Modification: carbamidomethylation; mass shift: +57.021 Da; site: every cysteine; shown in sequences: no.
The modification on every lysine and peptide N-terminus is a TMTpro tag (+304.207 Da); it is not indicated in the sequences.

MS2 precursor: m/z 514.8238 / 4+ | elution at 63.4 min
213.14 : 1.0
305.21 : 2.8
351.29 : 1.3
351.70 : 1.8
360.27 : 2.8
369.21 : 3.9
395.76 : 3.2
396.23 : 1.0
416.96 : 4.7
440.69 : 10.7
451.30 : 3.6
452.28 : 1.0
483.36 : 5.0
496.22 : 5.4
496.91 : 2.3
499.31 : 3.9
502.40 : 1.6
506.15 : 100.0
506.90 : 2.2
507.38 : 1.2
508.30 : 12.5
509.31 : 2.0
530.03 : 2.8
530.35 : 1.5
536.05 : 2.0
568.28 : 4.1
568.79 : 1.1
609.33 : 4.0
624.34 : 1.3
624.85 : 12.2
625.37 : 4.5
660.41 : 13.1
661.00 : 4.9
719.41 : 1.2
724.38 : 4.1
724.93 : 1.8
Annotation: y3++ 305.21 | y5-H2O++ 395.76 | y1 451.30 | y1 isotope 452.28 | y2 508.30 | y2 isotope 509.31 | b5++ 568.28 | y3 609.33 | b6++ 624.85 | y10++ or b7++ 660.41 | b8++ 724.38
Hits:
- KPPFGIAQTGK (confidence 99%)
Mods: only the fixed ones; Monoisotopic mass: 2055.2662 Da; Bond coverage: 5 of 10; Residues the ladder does not order: K1-G5, A7-Q8

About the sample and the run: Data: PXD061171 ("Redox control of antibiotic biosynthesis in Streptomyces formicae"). Material from Streptomyces formicae was analysed. Experimental condition: material: whole-cell biomass; medium: SFM agar; time: 5 days growth. Digestion of the proteins employed trypsin. Mass spectrometer: Orbitrap Eclipse. Fragmentation method: CID. Fragment tolerance: 0.5 m/z.